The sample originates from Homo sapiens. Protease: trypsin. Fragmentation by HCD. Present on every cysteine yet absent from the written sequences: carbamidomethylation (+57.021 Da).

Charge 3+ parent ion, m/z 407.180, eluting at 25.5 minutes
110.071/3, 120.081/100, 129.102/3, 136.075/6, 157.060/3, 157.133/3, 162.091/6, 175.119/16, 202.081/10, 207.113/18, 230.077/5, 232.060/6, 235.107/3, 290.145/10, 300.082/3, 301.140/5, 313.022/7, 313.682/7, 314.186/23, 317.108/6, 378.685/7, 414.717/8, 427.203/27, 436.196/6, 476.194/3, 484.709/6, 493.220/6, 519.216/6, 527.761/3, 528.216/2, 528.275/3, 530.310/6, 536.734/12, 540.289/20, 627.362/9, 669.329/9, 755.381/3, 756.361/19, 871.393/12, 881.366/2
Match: FSNDSQ(+0.98)LHDR
Reliability: fairly confident, 90%
Lower-ranked matches: -
PTMs: deamidation on Q6
Theoretical neutral mass: 1218.5265 Da
Matched intensity: 72%
Backbone bonds with an ion: 9 of 9
Source protein: E3 ubiquitin-protein ligase RNF115 (RNF115, Q9Y4L5)
Stretches of unproven order: none
Fragment assignments: 110.071 Imm-H, 120.081 Imm-F, 175.119 y1, 202.081 SN internal, 207.113 a2, 230.077 ND internal, 235.107 b2, 290.145 y2, 317.108 SND internal, 378.685 y6²⁺, 427.203 y3, 436.196 y7²⁺, 484.709 y8-NH3²⁺, 493.220 y8²⁺, 528.216 y9-NH3²⁺, 536.734 y9²⁺, 540.289 y4, 669.329 y5, 756.361 y6, 871.393 y7